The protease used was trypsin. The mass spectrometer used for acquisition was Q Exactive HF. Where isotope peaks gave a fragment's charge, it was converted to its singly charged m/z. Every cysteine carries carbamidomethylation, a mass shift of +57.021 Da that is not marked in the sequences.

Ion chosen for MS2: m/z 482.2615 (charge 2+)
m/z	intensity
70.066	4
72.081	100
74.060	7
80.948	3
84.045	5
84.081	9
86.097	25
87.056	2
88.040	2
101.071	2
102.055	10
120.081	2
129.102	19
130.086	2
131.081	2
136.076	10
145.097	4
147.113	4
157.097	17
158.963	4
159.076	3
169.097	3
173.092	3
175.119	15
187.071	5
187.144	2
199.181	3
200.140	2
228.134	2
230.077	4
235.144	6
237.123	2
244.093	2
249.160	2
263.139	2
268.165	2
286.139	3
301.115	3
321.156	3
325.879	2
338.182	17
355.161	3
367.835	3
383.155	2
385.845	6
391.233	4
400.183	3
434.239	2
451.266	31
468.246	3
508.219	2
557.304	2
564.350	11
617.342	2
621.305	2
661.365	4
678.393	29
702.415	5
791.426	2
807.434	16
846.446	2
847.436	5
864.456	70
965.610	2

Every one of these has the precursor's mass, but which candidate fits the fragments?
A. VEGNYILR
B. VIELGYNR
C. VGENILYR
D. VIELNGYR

Best fit: C

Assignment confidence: 90%
Identified fragments: 175.119 y1 | 338.182 y2 | 451.266 y3 | 564.350 y4 | 678.393 y5 | 807.434 y6 | 864.456 y7 | 157.097 b2 | 286.139 b3 | 400.183 b4 | 321.156 y2-17 | 434.239 y3-17 | 661.365 y5-17 | 846.446 y7-18 | 847.436 y7-17 | 383.155 b4-17 | 129.102 a2 | 159.076 internal GE-28 | 187.071 internal GE | 200.140 internal NI-28 | 228.134 internal NI | 244.093 internal EN | 301.115 internal GEN | 72.081 Imm-V | 84.045 Imm-E-18 | 86.097 Imm-L/I | 87.056 Imm-N | 102.055 Imm-E | 136.076 Imm-Y